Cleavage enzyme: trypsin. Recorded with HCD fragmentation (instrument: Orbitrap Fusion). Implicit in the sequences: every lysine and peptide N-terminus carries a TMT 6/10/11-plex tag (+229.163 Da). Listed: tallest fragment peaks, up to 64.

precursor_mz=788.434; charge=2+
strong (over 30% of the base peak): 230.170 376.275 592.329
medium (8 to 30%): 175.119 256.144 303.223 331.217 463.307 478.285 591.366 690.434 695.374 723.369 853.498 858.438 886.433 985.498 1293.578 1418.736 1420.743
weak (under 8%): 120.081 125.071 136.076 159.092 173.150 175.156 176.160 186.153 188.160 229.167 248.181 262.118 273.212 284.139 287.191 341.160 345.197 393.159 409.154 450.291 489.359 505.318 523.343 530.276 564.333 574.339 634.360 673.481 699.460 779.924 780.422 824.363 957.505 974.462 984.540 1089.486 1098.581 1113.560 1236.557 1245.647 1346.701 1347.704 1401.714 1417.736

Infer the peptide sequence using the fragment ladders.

Precursor m/z 788.434 at 2+ works out to 1574.853 Da neutral mass.

For the y series, read from the C-terminus and start from water plus a proton (19.018):
y1 376.275: +357.257 = K(+229.16)
y2 463.307: +87.032 = S
y3 591.366: +128.059 = Q
y4 690.434: +99.068 = V
y5 853.498: +163.064 = Y
y6 984.540: +131.042 = M
y7 1098.581: +114.041 = N
y8 1245.647: +147.066 = F
Subtract the last y ion from the whole peptide (MH+): 330.21 = T with the terminal +229.16

We read the b series from the N-terminus, starting from a proton (1.007):
b1 331.217: +330.210 = T with the terminal +229.16
b2 478.285: +147.068 = F
b3 592.329: +114.044 = N
b4 723.369: +131.040 = M
b5 886.433: +163.064 = Y
b6 985.498: +99.065 = V
b7 1113.560: +128.062 = Q
Whole peptide (MH+, less water) minus the last b ion: 444.29 = a gap that fits K(+229.16) + S (order open)

TFNMYVQSK matches; calculated mass 1574.853 Da.

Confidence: 99%
Explained peaks:
* 376.28 = y(1)
* 463.31 = y(2)
* 591.37 = y(3)
* 690.43 = y(4)
* 853.50 = y(5)
* 984.54 = y(6)
* 1098.58 = y(7)
* 1245.65 = y(8)
* 331.22 = b(1)
* 478.29 = b(2)
* 592.33 = b(3)
* 723.37 = b(4)
* 886.43 = b(5)
* 985.50 = b(6)
* 1113.56 = b(7)
* 574.34 = y(3)-NH3
* 303.22 = a(1)
* 450.29 = a(2)
* 564.33 = a(3)
* 695.37 = a(4)
* 858.44 = a(5)
* 957.51 = a(6)
* 779.92 = p-NH3²⁺
* 262.12 = FN internal
* 393.16 = FNM internal
* 409.15 = NMY internal
* 120.08 = imm. F
* 136.08 = imm. Y
* 230.17 = intact tag
* 780.42 = p-NH3²⁺ 13C